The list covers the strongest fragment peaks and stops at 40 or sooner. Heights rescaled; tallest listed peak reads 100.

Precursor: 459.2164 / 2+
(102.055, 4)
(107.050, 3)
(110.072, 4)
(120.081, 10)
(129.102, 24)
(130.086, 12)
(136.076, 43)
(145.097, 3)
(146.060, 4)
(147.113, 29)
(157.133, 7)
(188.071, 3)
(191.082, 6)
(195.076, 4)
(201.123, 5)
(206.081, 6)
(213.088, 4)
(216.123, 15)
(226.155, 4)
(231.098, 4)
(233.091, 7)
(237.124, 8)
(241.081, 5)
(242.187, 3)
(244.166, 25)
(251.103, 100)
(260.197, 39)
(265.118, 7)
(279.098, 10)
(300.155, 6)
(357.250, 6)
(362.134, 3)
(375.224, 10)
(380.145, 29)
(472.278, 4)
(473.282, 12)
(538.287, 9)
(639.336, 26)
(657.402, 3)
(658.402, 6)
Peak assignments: 147.113 (y_1), 260.197 (y_2), 375.224 (y_3), 538.287 (y_4), 639.336 (y_5), 279.098 (b_2), 380.145 (b_3), 129.102 (y_1-H2O), 130.086 (y_1-NH3), 242.187 (y_2-H2O), 362.134 (b_3-H2O), 251.103 (a_2), 237.124 (internal YT-CO), 265.118 (internal YT), 136.076 (Y immonium)
Proposed sequence: DYTYDIK
ID confidence: 0.99
Modified residues: none
Theoretical neutral mass: 916.4178 Da
Precursor mass error: +0.5 ppm
Share of listed intensity explained: 69%
Cleavages seen: 5 of 6
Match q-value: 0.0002
Organism: Bacillus subtilis
Measured neutral mass: 916.418 Da
Order not fixed by the main ion series: D1-Y2

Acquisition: Species: Bacillus subtilis subsp. subtilis str. 168. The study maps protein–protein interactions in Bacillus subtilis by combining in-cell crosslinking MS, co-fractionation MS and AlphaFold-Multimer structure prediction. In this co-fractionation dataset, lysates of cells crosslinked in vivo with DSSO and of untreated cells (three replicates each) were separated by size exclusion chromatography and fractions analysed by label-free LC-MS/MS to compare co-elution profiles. Cleaved with trypsin. Acquired on Q Exactive.